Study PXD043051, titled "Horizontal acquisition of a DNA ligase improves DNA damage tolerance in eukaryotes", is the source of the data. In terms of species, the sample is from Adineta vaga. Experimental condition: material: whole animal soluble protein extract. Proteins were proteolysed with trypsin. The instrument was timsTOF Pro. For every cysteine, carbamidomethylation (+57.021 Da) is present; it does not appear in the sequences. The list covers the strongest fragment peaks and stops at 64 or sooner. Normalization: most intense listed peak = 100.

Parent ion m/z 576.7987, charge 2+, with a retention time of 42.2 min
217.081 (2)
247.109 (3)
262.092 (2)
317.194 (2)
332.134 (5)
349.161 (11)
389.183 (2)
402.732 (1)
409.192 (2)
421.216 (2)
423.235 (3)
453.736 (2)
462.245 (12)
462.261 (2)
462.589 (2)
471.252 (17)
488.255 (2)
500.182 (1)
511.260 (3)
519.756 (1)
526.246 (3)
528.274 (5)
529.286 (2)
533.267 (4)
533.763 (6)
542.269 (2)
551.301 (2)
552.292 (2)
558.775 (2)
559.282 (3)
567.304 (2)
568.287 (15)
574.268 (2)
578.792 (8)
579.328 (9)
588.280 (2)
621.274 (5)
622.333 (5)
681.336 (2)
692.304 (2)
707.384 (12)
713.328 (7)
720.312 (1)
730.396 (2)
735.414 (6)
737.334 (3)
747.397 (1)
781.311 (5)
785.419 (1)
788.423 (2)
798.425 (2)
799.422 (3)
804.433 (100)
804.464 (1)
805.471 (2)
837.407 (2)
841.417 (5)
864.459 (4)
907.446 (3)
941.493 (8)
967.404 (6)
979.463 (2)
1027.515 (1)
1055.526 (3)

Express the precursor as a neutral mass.
Result 1151.583 Da; calc: (m/z − 1.00728) × 2.

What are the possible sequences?
PNHPQYVAAR (0.99)

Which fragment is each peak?
317.194	y3
579.328	y5
707.384	y6
804.433	y7
941.493	y8
471.252	y8++
1055.526	y9
528.274	y9++
349.161	b3
574.268	b5
737.334	b6
907.446	b8
519.756	y9-NH3++
332.134	b3-NH3
720.312	b6-NH3
568.287	prec-NH3++
389.183	int. PQY

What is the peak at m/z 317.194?
m/z 317.194 is labelled y3, which refers to the last 3 residues (AAR), charge 1+.

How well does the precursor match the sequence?
Using the theoretical m/z of 576.7991, one obtains an error of -0.6 ppm.